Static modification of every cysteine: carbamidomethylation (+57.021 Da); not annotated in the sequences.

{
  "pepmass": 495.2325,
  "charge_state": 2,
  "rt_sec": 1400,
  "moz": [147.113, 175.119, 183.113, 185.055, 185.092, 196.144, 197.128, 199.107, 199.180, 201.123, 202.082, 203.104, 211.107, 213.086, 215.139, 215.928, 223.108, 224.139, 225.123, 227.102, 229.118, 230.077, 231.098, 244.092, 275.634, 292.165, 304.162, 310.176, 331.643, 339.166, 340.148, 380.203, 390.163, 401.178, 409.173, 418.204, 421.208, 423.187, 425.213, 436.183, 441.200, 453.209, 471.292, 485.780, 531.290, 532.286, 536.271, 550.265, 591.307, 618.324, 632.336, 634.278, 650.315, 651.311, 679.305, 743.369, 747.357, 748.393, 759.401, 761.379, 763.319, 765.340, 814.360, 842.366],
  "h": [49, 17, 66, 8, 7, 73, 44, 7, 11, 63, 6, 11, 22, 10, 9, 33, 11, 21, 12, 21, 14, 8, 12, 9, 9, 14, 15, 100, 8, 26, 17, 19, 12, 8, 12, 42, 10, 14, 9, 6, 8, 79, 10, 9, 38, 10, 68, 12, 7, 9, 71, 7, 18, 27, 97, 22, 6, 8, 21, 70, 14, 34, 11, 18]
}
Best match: [Gln->pyro-Glu]-QIDNPEYK
Probability correct: 0.99
Molecular formula: C44H64N10O16
Error: +0.3 ppm
Matched intensity: 25%
Backbone bonds with an ion: 5 of 7
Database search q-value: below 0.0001
Protein match: Calreticulin (CALR, P52193)
Measured neutral mass: 988.450 Da
Order not fixed by the main ion series: Q1-I2, P5-E6
Explained peaks: y2 (310.176), y4 (536.271), y1 (147.113), a2 (197.128), y6 (765.340), y5 (650.315), b3 (340.148), y2-H2O (292.165), b2 (225.123), int(PEY) (390.163), y3-H2O (421.208), b4-H2O (436.183)

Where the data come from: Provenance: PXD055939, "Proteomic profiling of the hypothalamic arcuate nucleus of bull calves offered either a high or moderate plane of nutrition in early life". Sample source (organism): Bos taurus. Sample details: material: hypothalamic arcuate nucleus. Digested with trypsin. Peptides were fragmented with HCD and the spectra were recorded on Q Exactive HF.